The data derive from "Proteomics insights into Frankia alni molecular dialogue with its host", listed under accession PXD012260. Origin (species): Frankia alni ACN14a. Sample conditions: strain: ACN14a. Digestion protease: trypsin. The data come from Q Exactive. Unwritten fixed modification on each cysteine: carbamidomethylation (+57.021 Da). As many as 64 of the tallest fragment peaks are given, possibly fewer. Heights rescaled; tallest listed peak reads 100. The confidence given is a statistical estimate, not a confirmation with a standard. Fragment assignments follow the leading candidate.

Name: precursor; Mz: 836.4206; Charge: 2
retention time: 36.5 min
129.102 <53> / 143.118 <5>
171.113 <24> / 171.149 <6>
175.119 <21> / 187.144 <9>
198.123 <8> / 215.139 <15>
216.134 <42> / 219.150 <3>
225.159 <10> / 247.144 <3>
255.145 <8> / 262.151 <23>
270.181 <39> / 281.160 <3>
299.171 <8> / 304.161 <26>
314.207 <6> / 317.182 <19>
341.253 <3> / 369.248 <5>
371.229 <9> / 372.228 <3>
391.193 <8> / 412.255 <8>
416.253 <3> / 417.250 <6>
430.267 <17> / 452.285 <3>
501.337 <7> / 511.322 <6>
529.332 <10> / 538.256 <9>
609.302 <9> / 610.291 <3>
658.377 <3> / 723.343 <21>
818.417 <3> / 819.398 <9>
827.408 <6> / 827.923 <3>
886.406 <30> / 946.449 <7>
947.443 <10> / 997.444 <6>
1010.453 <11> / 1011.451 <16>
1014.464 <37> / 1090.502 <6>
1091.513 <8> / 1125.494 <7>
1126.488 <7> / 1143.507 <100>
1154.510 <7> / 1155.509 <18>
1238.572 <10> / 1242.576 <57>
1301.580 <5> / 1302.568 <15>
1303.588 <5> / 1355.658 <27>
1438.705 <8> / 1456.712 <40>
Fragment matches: y(1) +R at 175.119, y(2) +S at 262.151, y(3) +E at 391.193, y(5) +AF at 609.302, y(6) +N at 723.343, y(7) +Y at 886.406, y(8) +Q at 1014.464, y(9) +E at 1143.507, y(10) +V at 1242.576, y(11) +L at 1355.658, y(12) +T at 1456.712, b(2) +SK at 216.134, b(3) +T at 317.182, b(4) +L at 430.267, b(5) +V at 529.332, b(6) +E at 658.377, y(8)-NH3 at 997.444, y(9)-H2O at 1125.494, y(9)-NH3 at 1126.488, y(12)-H2O at 1438.705, b(2)-H2O at 198.123, b(3)-H2O at 299.171, b(4)-H2O at 412.255, b(5)-H2O at 511.322, a(5) at 501.337, precursor-H2O++ at 827.408, int TL-CO at 187.144, int TL at 215.139, int TLV at 314.207
Peptide matches:
- SKTLVEQYNAFESR: 0.99
Modifications: none; Chemical formula: C73H114N20O25; Calculated monoisotopic mass: 1670.8264 Da; Precursor error: +0.1 ppm; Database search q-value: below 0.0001; Source protein: Zinc metalloendopeptidase (FRAAL4107, Q0RIC1); Location: 550-563; Taxon: Frankia alni; Measured neutral mass: 1670.827 Da; Residues the ladder does not order: S1-K2, A10-F11